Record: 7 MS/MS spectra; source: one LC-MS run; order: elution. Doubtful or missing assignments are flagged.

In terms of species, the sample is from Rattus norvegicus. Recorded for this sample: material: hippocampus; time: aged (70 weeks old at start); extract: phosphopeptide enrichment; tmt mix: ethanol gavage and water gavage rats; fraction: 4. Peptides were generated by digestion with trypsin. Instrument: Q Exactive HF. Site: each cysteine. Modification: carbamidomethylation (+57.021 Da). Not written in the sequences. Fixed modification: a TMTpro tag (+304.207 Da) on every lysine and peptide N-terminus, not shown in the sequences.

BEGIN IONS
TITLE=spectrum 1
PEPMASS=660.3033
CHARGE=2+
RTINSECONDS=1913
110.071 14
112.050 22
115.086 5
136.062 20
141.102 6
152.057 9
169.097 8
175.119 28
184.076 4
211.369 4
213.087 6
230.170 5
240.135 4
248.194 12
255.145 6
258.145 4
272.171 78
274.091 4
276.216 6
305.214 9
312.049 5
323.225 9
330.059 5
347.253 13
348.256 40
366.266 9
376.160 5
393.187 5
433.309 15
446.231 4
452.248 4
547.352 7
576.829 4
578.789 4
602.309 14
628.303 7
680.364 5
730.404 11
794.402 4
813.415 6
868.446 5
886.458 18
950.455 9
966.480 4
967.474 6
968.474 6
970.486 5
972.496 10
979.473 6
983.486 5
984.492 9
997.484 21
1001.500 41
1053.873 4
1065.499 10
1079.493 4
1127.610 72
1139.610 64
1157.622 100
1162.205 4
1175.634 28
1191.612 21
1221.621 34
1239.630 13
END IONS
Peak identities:
* 175.119 = y1 +R
* 272.171 = y2 +P
* 452.248 = b1 +M[+15.9949]
* 680.364 = b3 +VE
* 794.402 = b4 +N
* 255.145 = y2-NH3
* 730.404 = b4-CH4SO
* 950.455 = b6-H3PO4
* 628.303 = precursor-CH4SO²⁺
* 305.214 = intact tag
Candidate: M[+15.9949]VENSS[+79.9663]PR 0.85 or M[+15.9949]VENS[+79.9663]SPR 0.05
Same sequence; the site is what is uncertain.
Residues the ladder does not order: V2-E3, S5-S6

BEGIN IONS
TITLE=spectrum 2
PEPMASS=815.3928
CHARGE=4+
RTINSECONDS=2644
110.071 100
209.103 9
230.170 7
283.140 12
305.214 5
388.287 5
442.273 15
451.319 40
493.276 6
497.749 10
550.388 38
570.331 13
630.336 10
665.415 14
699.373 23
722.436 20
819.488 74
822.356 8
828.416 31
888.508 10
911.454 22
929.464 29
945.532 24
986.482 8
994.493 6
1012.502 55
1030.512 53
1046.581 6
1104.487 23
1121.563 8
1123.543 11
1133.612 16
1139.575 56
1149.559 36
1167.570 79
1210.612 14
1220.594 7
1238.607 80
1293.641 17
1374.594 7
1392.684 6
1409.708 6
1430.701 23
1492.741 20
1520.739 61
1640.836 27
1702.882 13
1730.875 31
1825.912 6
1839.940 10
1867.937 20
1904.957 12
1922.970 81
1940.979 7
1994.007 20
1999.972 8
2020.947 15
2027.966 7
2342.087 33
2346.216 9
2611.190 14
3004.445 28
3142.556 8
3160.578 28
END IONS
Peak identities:
* 451.319 = y1 +K
* 550.388 = y2 +V
* 665.415 = y3 +D
* 722.436 = y4 +G
* 819.488 = y5 +P
* 986.482 = y6 +S[+79.9663]
* 2020.947 = y16
* 442.273 = b1 +H
* 570.331 = b2 +Q
* 699.373 = b3 +E
* 828.416 = b4 +E
* 929.464 = b5 +T
* 1030.512 = b6 +T
* 1167.570 = b7 +H
* 1238.607 = b8 +A
* 1392.684 = b10 +PG
* 1520.739 = b11 +Q
* 1730.875 = b13 +PL
* 1867.937 = b14 +H
* 2027.966 = b15 +C
* 888.508 = y6-H3PO4
* 945.532 = y7-H3PO4
* 1046.581 = y8-H3PO4
* 1133.612 = y9-H3PO4
* 1293.641 = y10-H3PO4
* 1374.594 = y10-NH3
* 1430.701 = y11-H3PO4
* 1640.836 = y13-H3PO4
* 1825.912 = y15-H3PO4
* 1922.970 = y16-H3PO4
* 1994.007 = y17-H3PO4
* 911.454 = b5-H2O
* 1012.502 = b6-H2O
* 1149.559 = b7-H2O
* 1220.594 = b8-H2O
* 2342.087 = b19-H3PO4
* 2611.190 = b22-H3PO4
* 1139.575 = a7
* 1210.612 = a8
* 1492.741 = a11
* 1702.882 = a13
* 1839.940 = a14
* 1999.972 = a15
* 209.103 = int(HA)
* 283.140 = int(PGQ)
* 493.276 = int(PGQPL)
* 630.336 = int(PGQPLH)
* 110.071 = imm H
* 305.214 = intact tag
Candidate: HQEETTHAPGQPLHCSTGS[+79.9663]PGDVK 0.99
Residues the ladder does not order: P9-G10, P12-L13, S16-G18

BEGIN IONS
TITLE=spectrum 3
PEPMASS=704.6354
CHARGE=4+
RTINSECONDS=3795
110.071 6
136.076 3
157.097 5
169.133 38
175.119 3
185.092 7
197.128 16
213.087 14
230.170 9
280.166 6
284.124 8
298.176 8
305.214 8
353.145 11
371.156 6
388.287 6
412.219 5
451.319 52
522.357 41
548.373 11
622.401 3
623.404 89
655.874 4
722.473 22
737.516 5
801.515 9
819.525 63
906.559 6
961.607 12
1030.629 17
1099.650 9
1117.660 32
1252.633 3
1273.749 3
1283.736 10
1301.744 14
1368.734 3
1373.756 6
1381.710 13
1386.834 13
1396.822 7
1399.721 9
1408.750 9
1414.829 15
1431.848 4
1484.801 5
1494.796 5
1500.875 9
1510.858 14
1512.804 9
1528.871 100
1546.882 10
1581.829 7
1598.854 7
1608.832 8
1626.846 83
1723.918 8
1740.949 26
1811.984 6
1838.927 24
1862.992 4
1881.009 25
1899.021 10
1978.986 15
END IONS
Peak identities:
* 451.319 = y1 +K
* 522.357 = y2 +A
* 623.404 = y3 +T
* 722.473 = y4 +V
* 819.525 = y5 +P
* 906.559 = y6 +S
* 737.516 = b1 +K
* 961.607 = b3 +SH
* 1399.721 = b7
* 1512.804 = b8 +L
* 1626.846 = b9 +N
* 1838.927 = b11 +PD
* 801.515 = y5-H2O
* 1030.629 = b4-H2O
* 1117.660 = b5-H3PO4
* 1301.744 = b7-H3PO4
* 1381.710 = b7-H2O
* 1414.829 = b8-H3PO4
* 1494.796 = b8-H2O
* 1528.871 = b9-H3PO4
* 1608.832 = b9-H2O
* 1740.949 = b11-H3PO4
* 1811.984 = b12-H3PO4
* 1899.021 = b13-H3PO4
* 1978.986 = b13-H2O
* 1484.801 = a8
* 1598.854 = a9
* 157.097 = int(PS-CO)
* 169.133 = int(PV-CO)
* 185.092 = int(PS)
* 197.128 = int(PV)
* 213.087 = int(PD)
* 280.166 = int(PSL-H2O)
* 284.124 = int(PDA)
* 298.176 = int(PSL)
* 371.156 = int(PDAS)
* 412.219 = int(PSLN)
* 110.071 = imm H
* 305.214 = intact tag
Candidate: KSHSS[+79.9663]PSLNPDASPVTAK 0.60 or KSHS[+79.9663]SPSLNPDASPVTAK 0.35
Same sequence; the site is what is uncertain.

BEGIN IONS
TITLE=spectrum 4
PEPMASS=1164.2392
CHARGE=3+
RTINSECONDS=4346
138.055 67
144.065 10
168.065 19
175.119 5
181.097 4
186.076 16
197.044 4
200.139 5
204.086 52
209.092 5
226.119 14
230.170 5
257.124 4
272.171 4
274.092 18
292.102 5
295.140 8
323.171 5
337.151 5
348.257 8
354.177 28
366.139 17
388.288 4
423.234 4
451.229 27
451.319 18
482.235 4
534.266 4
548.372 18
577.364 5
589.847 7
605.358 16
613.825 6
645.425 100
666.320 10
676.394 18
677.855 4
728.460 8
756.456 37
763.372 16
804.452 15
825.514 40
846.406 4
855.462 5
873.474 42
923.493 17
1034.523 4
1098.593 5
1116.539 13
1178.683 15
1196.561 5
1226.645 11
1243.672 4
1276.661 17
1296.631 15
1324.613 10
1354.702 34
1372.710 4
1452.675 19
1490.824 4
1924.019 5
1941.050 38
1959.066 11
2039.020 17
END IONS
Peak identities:
* 451.319 = y1 +K
* 548.372 = y2 +P
* 645.425 = y3 +P
* 923.493 = y5 +PT[+79.9663]
* 1276.661 = y8 +PQQ
* 2039.020 = y15
* 605.358 = b4
* 676.394 = b5 +A
* 804.452 = b6 +Q
* 1196.561 = b9 +S[+79.9663]PQ
* 1324.613 = b10 +Q
* 1452.675 = b11 +Q
* 728.460 = y4-H3PO4
* 825.514 = y5-H3PO4
* 1034.523 = y6-NH3
* 1178.683 = y8-H3PO4
* 589.847 = y8-H3PO4²⁺
* 1490.824 = y11-H3PO4
* 1941.050 = y15-H3PO4
* 873.474 = b7-H3PO4
* 1098.593 = b9-H3PO4
* 1226.645 = b10-H3PO4
* 1354.702 = b11-H3PO4
* 577.364 = a4
* 1296.631 = a10
* 226.119 = int(PQ)
* 257.124 = int(QQ)
* 323.171 = int(QPP)
* 354.177 = int(PQQ)
* 451.229 = int(QQPP)
* 482.235 = int(PQQQ)
* 666.320 = int(PQQPSQ)
Candidate: GSGVAQS[+79.9663]PQQQPPQQPSQPQQPT[+79.9663]PPK 0.99
Residues the ladder does not order: G1-V4, S7-Q9, P12-Q18, P19-Q21, P22-T23

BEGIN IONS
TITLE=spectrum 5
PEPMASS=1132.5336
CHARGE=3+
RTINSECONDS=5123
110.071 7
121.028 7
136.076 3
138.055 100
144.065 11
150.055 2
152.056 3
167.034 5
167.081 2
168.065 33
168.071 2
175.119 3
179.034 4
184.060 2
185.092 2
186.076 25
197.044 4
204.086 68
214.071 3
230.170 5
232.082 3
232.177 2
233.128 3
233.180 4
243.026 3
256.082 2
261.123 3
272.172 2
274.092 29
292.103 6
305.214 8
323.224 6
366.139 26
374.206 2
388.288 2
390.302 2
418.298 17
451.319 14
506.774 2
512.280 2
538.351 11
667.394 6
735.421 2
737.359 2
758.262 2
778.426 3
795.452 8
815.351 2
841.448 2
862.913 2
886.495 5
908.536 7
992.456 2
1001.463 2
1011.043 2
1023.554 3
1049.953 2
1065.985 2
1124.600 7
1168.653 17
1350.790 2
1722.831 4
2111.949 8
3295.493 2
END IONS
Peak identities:
* 451.319 = y1 +K
* 538.351 = y2 +S
* 667.394 = y3 +E
* 795.452 = y4 +Q
* 908.536 = y5 +L
* 1168.653 = y7 +PY
* 418.298 = b1 +L
* 886.495 = b5
* 1023.554 = b6 +H
* 512.280 = b6²⁺
* 1124.600 = b7 +T
* 1049.953 = b15²⁺
* 778.426 = y4-NH3
* 390.302 = a1
* 374.206 = int(PYL)
* 110.071 = imm H
* 136.076 = imm Y
* 305.214 = intact tag
Candidate: LPQQDHTTTTDS[+79.9663]EMEEPYLQESK 0.40 or LPQQDHTT[+79.9663]TTDSEMEEPYLQESK 0.20 or LPQQDHTTT[+79.9663]TDSEMEEPYLQESK 0.20 or LPQQDHTTTT[+79.9663]DSEMEEPYLQESK 0.15
Same sequence; the site is what is uncertain.

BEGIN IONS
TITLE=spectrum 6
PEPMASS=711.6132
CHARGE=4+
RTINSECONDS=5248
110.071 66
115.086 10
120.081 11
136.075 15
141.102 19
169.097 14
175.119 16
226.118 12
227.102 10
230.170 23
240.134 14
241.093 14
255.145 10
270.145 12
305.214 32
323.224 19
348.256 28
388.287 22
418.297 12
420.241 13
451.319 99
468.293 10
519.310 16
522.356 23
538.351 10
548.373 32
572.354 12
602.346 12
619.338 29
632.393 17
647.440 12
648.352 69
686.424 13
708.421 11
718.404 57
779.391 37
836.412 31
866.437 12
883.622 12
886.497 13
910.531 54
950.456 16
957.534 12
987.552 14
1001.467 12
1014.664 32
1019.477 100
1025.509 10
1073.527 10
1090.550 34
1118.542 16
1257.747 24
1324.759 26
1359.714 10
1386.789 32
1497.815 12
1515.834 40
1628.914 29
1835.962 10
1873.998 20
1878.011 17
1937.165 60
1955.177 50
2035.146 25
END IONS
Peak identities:
* 451.319 = y1 +K
* 522.356 = y2 +A
* 708.421 = y4 +DA
* 619.338 = b3 +QAD
* 718.404 = b4 +V
* 886.497 = b6 +PA
* 957.534 = b7 +A
* 305.214 = intact tag
Candidate: QADVPAAVTDAAATT[+79.9663]PAAEDAAK 0.50 or QADVPAAVT[+79.9663]DAAATTPAAEDAAK 0.25 or QADVPAAVTDAAAT[+79.9663]TPAAEDAAK 0.15
Same sequence; the site is what is uncertain.

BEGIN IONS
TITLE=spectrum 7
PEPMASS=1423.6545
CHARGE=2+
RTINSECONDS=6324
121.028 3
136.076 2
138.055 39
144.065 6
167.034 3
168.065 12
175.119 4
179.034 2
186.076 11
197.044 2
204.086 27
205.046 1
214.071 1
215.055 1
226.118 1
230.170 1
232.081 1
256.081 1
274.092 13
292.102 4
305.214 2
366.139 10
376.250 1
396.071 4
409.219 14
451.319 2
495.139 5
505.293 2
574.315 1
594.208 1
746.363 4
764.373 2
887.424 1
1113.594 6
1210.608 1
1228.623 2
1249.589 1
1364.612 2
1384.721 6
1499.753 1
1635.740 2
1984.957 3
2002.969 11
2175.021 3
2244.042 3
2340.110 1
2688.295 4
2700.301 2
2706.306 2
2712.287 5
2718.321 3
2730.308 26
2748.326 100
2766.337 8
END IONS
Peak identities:
* 175.119 = y1 +R
* 409.219 = y3 +AY
* 887.424 = y7
* 1113.594 = y9 +LL
* 1228.623 = y10 +D
* 1384.721 = y11 +R
* 1499.753 = y12 +D
* 2002.969 = y17
* 2175.021 = y19 +GD
* 376.250 = b1 +A
* 505.293 = b2 +E
* 1210.608 = y10-H2O
* 1984.957 = y17-H2O
* 2244.042 = y20-H3PO4
* 574.315 = b3-H3PO4
* 746.363 = b5-H3PO4
* 1249.589 = b10-H3PO4
* 1364.612 = b11-H3PO4
* 1635.740 = b13-H3PO4
* 2340.110 = b19-H3PO4
* 136.076 = imm Y
* 305.214 = intact tag
Candidate: AES[+79.9663]GDSLSSEDRDLLYSIDAYR 0.60 or AESGDS[+79.9663]LSSEDRDLLYSIDAYR 0.25 or AESGDSLS[+79.9663]SEDRDLLYSIDAYR 0.10 or AESGDSLSS[+79.9663]EDRDLLYSIDAYR 0.05
Same sequence; the site is what is uncertain.